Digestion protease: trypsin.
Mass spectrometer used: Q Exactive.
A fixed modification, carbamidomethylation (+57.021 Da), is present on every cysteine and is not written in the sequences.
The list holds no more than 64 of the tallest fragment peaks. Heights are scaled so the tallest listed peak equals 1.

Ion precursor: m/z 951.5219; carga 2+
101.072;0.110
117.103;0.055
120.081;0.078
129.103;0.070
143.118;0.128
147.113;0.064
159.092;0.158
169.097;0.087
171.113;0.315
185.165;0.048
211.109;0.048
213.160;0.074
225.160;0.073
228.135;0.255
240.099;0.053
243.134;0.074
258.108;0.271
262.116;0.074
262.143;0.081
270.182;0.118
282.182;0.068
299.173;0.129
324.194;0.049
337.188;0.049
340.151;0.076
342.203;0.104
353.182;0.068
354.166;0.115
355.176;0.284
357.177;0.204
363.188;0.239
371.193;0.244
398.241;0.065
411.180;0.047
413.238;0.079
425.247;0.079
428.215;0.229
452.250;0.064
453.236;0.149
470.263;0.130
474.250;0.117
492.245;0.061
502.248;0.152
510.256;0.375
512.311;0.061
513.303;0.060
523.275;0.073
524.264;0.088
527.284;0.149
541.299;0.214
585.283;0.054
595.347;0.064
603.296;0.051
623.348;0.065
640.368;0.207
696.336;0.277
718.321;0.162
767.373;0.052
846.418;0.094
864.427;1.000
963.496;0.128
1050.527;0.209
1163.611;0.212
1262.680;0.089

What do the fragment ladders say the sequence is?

Precursor (2+) at m/z 951.5219: neutral mass 1901.029 Da.

For the y series, read from the C-terminus and start from water plus a proton (19.018):
y1 147.113: +128.095 = K
y2 262.143: +115.030 = D
y3 363.188: +101.045 = T
y4 510.256: +147.068 = F
y5 696.336: +186.080 = W
y6 767.373: +71.037 = A
y7 864.427: +97.054 = P
y8 963.496: +99.069 = V
y9 1050.527: +87.031 = S
y10 1163.611: +113.084 = L/I
y11 1262.680: +99.069 = V
MH+ - last y ion: 639.36 = a gap, not read here

b series, N-terminal end first, starting from the mass of a proton (1.007):
b2 171.113: +170.106 = a gap (could be A + V, or G + L/I, in either order)
b3 270.182: +99.069 = V
b4 398.241: +128.059 = Q
b5 527.284: +129.043 = E
b6 640.368: +113.084 = L/I

From these steps alone: <gap 170.106>VQELVLSVPAWFTDK. Each L may be isoleucine.

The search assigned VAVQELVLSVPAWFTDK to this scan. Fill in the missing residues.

VA weighs 170.106, for the gap of 170.106.
Peptide mass: 1901.030 Da (calculated).

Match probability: 99%
Matched peaks:
864.427	y7
510.256	y4
171.113	b2
355.176	internal PAW
696.336	y5
258.108	internal QE
228.135	internal VQ
371.193	internal QEL
363.188	y3
428.215	internal AVQE
1163.611	y10
1050.527	y9
640.368	b6
357.177	internal VQE
718.321	internal PAWFTD
159.092	Imm-W
502.248	internal PAWF
527.284	b5
470.263	internal VQEL
299.173	internal AVQ
963.496	y8
143.118	a2
270.182	b3
101.072	Imm-Q
342.203	internal ELV
846.418	y7-H2O
1262.680	y11
169.097	internal PA
262.143	y2
120.081	Imm-F
213.160	internal LV
243.134	internal EL
129.103	y1-H2O
353.182	internal QEL-H2O
398.241	b4
147.113	y1
492.245	y4-H2O
240.099	internal QE-H2O
767.373	y6
603.296	internal PAWFT
324.194	internal ELV-H2O
185.165	internal LV-CO